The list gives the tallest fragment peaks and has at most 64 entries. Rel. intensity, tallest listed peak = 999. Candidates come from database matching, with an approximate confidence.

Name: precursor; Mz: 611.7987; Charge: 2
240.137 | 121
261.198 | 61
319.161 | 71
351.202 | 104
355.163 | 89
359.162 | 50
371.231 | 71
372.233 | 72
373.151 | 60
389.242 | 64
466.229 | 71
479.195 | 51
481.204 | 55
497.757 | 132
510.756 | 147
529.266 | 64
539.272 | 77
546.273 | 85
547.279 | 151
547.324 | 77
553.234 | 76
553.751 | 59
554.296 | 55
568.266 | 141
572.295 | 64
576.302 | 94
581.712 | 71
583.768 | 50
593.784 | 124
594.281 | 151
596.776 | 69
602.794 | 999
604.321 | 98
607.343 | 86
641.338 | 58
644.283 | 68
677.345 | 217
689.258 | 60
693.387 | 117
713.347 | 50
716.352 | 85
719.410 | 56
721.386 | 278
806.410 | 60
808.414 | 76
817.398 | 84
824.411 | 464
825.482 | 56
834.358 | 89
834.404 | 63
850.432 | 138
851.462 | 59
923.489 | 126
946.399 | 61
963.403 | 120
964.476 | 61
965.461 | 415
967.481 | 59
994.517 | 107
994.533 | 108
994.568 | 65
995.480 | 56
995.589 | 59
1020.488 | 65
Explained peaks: 602.794 = precursor-H2O 2+ | 965.461 = y(8) | 721.386 = y(6) | 547.279 = y(9) 2+ | 850.432 = y(7) | 240.137 = b(2)-H2O | 963.403 = b(8) | 355.163 = b(3)-H2O | 834.358 = b(7) | 607.343 = y(5) | 371.231 = y(3)-H2O | 389.242 = y(3)
Assignment: EKDENFAEIK 0.99
Modified residues: none
Intensity explained: 36%
Measured neutral mass: 1221.583 Da
Residues whose order the peaks leave open: F6-A7, I9-K10

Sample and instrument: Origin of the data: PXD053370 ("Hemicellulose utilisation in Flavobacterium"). organism=Flavobacterium sp. F52. Cleavage enzyme: trypsin. MS/MS acquired on Orbitrap Fusion.